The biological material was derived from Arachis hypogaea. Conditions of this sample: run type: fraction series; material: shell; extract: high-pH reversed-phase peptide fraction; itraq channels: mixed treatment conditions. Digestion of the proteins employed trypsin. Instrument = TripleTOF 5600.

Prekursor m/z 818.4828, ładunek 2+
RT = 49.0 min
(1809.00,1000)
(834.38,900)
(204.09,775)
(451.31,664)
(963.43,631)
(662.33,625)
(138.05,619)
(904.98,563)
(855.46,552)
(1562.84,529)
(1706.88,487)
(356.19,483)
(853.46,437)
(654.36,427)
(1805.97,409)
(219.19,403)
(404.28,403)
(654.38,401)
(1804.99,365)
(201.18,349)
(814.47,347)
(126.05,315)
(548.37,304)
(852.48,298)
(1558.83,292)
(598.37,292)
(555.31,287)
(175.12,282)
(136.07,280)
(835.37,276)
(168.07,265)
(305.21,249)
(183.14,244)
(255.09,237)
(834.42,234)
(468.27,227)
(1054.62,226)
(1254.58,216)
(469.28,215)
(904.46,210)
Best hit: INQLIIDFLDK[+304.2054]
Probability correct: 55%
Runners-up: other (confidence 45%)
Peak annotations: y(1)+ (451.31) | y(6)+ (1054.62) | b(3)+ (356.19) | b(4)+ (469.28) | intact tag (305.21)